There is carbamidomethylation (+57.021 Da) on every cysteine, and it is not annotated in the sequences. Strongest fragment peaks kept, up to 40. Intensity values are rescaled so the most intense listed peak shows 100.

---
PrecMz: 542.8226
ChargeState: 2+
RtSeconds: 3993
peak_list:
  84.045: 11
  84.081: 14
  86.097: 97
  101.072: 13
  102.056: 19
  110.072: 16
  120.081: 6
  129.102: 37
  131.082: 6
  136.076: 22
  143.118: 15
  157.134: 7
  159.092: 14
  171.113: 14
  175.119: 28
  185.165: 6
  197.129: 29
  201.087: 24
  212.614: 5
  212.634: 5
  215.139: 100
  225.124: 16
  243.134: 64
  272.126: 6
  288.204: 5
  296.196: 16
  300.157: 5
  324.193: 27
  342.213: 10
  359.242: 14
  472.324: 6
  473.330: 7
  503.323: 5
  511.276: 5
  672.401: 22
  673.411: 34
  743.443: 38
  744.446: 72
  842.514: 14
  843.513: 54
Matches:
* ELVAEAIALR | confident, 99%
Share of listed intensity explained: 59%
Backbone bonds with an ion: 7 of 9
Observed mass: 1083.631 Da
Residues the ladder does not order: E1-L2, E5-A6
Assigned peaks: 84.045 is imm E-H2O; 86.097 is imm L/I; 102.056 is a1; 143.118 is VA-CO internal; 171.113 is VA internal; 175.119 is y1; 201.087 is AE internal; 215.139 is a2; 225.124 is b2-H2O; 243.134 is b2; 272.126 is AEA internal; 288.204 is y2; 300.157 is VAE internal; 324.193 is b3-H2O; 342.213 is y3-NH3; 359.242 is y3; 472.324 is y4; 672.401 is y6; 743.443 is y7; 842.514 is y8

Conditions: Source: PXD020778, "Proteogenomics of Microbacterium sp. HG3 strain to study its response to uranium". Sample from Microbacterium sp. Recorded for this sample: strain: HG3. Proteolysis: trypsin. Instrument | Q Exactive HF.